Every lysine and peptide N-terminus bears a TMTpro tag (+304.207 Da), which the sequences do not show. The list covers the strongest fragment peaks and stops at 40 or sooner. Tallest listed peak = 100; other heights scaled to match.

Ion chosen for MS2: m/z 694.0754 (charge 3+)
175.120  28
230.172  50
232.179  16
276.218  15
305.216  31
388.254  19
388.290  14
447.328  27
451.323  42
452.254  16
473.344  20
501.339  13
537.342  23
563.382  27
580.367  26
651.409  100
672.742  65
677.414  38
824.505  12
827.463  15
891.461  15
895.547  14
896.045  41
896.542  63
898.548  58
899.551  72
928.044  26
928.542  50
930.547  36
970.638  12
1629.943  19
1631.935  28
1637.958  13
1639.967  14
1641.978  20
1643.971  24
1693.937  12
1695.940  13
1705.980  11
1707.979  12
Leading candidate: M(ox)IM(ox)QDKLEK (prob. 90%)
Modifications: oxidation on M1 and oxidation on M3 | Error: +7.4 ppm | Bonds covered: 4 of 8 | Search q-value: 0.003 | Order not fixed by the main ion series: I2-D5, K6-L7
Identified fragments: cleaved tag at 305.216, y1 at 451.323, b1 at 452.254, b2-CH4SO at 501.339, a2 at 537.342, y4²⁺ at 563.382, y2 at 580.367, p-CH4SO³⁺ at 672.742, b5-CH4SO at 891.461

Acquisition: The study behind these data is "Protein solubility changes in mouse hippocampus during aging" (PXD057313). Species: Mus musculus. Recorded for this sample: run type: fraction series; material: hippocampus; fraction: 14. The digesting enzyme was trypsin. The peptide ions were fragmented by HCD; the mass spectrometer was Orbitrap Exploris 480.